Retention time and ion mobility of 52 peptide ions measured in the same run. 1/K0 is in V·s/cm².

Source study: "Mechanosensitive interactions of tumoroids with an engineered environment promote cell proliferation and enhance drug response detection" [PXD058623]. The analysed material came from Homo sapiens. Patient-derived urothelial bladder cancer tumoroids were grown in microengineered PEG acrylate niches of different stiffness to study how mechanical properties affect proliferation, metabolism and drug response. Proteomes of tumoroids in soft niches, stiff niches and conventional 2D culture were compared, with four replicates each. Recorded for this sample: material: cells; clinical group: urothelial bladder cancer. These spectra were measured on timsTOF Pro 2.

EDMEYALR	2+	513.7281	19.1	0.826
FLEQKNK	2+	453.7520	13.1	0.800
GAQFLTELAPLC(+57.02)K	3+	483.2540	29.9	0.783
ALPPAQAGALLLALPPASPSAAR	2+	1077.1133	40.0	1.212
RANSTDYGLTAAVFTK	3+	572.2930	25.9	0.859
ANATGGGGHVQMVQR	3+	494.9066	8.2	0.833
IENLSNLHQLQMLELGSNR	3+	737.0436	33.5	0.961
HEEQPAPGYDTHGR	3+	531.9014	6.6	0.811
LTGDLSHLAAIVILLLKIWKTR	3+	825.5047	42.4	1.104
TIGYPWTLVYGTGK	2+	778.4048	38.5	1.029
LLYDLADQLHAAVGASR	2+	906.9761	35.0	1.121
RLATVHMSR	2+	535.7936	7.9	0.863
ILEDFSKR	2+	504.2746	10.3	0.817
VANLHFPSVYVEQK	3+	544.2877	28.0	0.787
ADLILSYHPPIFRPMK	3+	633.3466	32.8	0.858
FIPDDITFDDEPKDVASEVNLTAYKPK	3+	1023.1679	34.2	1.172
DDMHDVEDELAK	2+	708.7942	21.7	0.956
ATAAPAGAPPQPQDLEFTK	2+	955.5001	24.5	1.108
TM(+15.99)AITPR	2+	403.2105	8.1	0.760
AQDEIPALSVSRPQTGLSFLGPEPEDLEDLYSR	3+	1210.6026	40.9	1.149
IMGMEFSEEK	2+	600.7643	24.6	0.889
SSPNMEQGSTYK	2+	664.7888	9.0	0.902
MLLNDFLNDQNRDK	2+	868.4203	32.5	1.095
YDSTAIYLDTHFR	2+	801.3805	28.2	1.090
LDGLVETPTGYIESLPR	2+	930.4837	36.2	1.105
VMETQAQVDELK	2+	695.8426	17.3	0.963
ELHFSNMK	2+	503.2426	14.6	0.823
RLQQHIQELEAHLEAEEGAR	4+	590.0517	26.9	0.892
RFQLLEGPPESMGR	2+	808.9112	27.4	1.034
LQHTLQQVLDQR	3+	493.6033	21.5	0.764
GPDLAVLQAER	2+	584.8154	24.5	0.872
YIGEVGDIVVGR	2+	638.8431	29.8	0.921
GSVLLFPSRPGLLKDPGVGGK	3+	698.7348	30.7	0.956
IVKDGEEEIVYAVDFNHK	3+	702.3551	27.4	0.953
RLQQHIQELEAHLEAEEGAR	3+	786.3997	26.9	0.986
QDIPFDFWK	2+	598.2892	39.0	0.876
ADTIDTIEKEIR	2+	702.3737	27.7	0.989
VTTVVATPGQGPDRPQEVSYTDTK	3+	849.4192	17.7	0.954
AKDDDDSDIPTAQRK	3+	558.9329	7.1	0.818
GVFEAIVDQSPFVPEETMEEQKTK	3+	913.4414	37.4	1.013
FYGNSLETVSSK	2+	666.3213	19.3	0.915
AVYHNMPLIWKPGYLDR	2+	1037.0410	31.4	1.193
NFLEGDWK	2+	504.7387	28.7	0.805
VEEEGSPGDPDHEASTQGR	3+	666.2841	7.6	0.827
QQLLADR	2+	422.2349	12.1	0.766
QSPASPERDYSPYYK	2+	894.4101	14.5	1.028
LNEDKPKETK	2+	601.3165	4.7	0.872
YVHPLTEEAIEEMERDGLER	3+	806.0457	32.4	1.017
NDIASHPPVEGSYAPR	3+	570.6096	15.5	0.823
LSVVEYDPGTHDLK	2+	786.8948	21.4	1.047
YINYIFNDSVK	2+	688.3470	31.2	0.977
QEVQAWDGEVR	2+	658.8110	18.5	0.892